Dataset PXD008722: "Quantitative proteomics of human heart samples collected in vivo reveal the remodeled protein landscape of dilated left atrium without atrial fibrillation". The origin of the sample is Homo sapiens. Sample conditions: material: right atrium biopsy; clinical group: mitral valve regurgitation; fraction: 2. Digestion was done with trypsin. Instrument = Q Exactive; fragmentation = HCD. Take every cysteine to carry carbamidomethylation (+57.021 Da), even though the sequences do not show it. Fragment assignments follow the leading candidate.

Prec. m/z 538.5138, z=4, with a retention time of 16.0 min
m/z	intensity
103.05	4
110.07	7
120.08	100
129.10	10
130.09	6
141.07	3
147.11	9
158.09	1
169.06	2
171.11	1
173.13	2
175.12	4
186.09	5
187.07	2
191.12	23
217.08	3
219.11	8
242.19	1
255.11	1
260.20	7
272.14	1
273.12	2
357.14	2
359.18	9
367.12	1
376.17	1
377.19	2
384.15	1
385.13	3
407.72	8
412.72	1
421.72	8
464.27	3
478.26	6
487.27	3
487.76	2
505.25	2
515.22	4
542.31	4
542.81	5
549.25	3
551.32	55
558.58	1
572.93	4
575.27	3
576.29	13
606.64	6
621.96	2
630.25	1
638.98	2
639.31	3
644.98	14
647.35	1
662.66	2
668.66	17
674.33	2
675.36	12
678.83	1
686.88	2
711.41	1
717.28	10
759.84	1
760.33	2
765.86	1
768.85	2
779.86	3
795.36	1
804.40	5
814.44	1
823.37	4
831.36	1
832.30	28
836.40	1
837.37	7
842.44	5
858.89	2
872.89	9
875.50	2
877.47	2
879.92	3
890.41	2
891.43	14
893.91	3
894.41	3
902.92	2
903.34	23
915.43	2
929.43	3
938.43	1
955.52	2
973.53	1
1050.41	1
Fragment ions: 147.11 (y1 +K); 260.20 (y2 +L); 711.41 (y6); 551.32 (y9 2+ +PHR); 686.88 (y11 2+ +RD); 606.64 (y15 3+); 644.98 (y16 3+ +D); 668.66 (y17 3+ +A); 219.11 (b2 +FA); 1050.41 (b9); 129.10 (y1-H2O); 130.09 (y1-NH3); 242.19 (y2-H2O); 542.31 (y9-H2O 2+); 542.81 (y9-NH3 2+); 768.85 (b13-NH3 2+); 191.12 (a2); 187.07 (internal AD); 272.14 (internal DR); 515.22 (internal DQDR); 110.07 (H immonium); 120.08 (F immonium)
Potential peptides:
1. FADSDQDRDPHRLNSHLK: 90%
Modified residues: none
Precursor error: +0.4 ppm
Matched intensity: 51%
Bond coverage: 8 of 17
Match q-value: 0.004
Protein: Caveolin-2 (CAV2, P51636)
Location: 33-50
Organism: Homo sapiens